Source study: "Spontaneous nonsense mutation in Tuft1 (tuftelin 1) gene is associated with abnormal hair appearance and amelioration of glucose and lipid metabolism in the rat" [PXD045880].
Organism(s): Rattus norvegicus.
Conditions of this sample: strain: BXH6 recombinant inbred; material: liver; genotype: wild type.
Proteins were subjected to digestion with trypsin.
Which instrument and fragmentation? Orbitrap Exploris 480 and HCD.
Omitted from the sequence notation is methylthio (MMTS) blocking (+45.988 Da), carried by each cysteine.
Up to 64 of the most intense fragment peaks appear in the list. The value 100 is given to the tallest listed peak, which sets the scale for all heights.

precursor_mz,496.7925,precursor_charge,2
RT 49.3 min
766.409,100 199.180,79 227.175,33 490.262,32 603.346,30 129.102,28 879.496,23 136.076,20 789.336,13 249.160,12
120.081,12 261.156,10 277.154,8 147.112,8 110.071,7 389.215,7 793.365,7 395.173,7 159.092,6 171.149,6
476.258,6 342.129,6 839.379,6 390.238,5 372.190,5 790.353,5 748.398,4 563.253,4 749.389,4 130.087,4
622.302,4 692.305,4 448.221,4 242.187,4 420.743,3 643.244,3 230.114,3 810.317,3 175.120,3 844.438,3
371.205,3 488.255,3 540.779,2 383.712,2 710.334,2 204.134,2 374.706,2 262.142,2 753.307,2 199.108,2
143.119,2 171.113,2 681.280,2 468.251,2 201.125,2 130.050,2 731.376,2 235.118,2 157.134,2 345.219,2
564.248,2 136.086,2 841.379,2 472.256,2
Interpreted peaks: 129.102 -> y1-H2O, 130.087 -> y1-NH3, 136.076 -> imm(Y), 147.112 -> y1, 199.180 -> a2, 204.134 -> y2, 227.175 -> b2, 230.114 -> TQ internal, 249.160 -> LY-CO internal, 261.156 -> y3, 277.154 -> LY internal, 371.205 -> y4-H2O, 372.190 -> y4-NH3, 374.706 -> y7-H2O++, 383.712 -> y7++, 389.215 -> y4, 390.238 -> b3, 472.256 -> y5-H2O, 490.262 -> y5, 603.346 -> y6, 748.398 -> y7-H2O, 749.389 -> y7-NH3, 766.409 -> y7, 879.496 -> y8
Leading candidate: ILYLTQGGK (confidence 99%)
Mods: none
Molecular formula: C46H77N11O13
Monoisotopic mass: 991.5702 Da
Precursor error: +0.2 ppm
Cleavages seen: 8 of 8
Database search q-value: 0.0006
Protein: Cd68 molecule (Cd68, F7F2B3)
Order taken from the database: none